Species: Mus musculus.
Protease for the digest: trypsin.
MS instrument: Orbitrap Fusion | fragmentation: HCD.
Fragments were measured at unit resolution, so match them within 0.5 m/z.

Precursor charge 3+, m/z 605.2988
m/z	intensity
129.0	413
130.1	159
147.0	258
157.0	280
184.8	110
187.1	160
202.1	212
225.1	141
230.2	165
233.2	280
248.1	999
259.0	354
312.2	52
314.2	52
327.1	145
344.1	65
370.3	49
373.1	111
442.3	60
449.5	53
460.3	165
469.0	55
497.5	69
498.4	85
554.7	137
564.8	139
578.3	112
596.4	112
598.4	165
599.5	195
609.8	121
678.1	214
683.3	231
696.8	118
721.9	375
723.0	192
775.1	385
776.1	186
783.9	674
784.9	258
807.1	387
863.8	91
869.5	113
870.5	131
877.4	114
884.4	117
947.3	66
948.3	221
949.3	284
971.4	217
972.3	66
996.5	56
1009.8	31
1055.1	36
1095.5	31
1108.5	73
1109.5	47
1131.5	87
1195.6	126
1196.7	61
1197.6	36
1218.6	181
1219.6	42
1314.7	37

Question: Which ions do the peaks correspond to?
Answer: 147.0 is y1+ +K, 248.1 is y2+ +T, 460.3 is y4+ +PD, 1131.5 is y9+, 1218.6 is y10+ +S, 609.8 is y10++, 721.9 is y12++ +SH, 807.1 is y14++ +GL, 863.8 is y15++ +N, 202.1 is b2+ +SN, 259.0 is b3+ +G, 596.4 is b6+ +LSH, 683.3 is b7+ +S, 869.5 is b8+ +W, 678.1 is b12++, 783.9 is b14++ +PD, 129.0 is y1-H2O+, 578.3 is b6-H2O+, 775.1 is b14-H2O++, 344.1 is a4+, 230.2 is b5++ or y2-H2O+, 599.5 is precursor-H2O+++, 1219.6 is y10+ 13C

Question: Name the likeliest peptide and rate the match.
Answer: SNGLSHSWSERIPDTK (confidence 99%)